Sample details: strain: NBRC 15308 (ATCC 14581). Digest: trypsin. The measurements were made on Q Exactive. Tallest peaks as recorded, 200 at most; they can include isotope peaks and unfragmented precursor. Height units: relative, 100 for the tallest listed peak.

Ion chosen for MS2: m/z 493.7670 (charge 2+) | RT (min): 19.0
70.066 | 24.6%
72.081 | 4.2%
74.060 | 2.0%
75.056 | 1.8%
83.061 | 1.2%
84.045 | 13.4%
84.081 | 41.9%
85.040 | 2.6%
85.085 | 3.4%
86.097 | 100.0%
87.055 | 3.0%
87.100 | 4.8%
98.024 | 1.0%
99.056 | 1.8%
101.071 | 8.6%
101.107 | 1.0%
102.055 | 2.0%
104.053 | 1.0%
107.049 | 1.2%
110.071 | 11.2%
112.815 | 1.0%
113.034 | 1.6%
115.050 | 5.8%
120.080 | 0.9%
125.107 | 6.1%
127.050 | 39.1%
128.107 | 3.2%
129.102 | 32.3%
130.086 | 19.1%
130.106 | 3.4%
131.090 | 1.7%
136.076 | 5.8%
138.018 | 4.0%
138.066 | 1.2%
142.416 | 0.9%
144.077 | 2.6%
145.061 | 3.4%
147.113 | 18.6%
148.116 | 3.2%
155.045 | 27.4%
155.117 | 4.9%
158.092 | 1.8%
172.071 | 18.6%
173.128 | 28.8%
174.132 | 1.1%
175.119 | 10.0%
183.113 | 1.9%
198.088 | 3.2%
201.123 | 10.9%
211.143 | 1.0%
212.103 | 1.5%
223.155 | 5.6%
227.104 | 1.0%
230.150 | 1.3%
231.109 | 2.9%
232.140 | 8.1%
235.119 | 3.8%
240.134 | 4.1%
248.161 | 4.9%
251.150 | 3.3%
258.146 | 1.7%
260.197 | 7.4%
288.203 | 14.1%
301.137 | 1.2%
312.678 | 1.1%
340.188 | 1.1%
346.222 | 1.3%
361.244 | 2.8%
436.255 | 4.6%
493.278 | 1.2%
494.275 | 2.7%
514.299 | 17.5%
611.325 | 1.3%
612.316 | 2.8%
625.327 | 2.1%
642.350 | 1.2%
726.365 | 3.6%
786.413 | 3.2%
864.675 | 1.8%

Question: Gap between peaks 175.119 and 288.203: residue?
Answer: The step is 113.084; leucine or isoleucine (L/I) has residue mass 113.084 and matches it.

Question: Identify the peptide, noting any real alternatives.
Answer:
1. LSGSQPEIR, very strong

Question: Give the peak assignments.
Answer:
| m/z | ion |
|---|---|
| 70.066 | immonium P |
| 84.045 | immonium E-H2O |
| 86.097 | immonium L/I |
| 87.100 | immonium L/I iso1 |
| 101.071 | immonium Q |
| 102.055 | immonium E |
| 158.092 | y1-NH3+ |
| 173.128 | a2+ |
| 174.132 | a2+ iso1 |
| 175.119 | y1+ |
| 183.113 | b2-H2O+ |
| 201.123 | b2+ |
| 230.150 | a3+ |
| 240.134 | b3-H2O+ |
| 258.146 | b3+ |
| 288.203 | y2+ |
| 312.678 | y5-H2O++ |
| 340.188 | internal-PEI |
| 514.299 | y4+ |
| 625.327 | y5-NH3+ |
| 786.413 | y7+ |

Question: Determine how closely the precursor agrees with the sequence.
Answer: Calculated m/z: 493.7669; error: +0.2 ppm.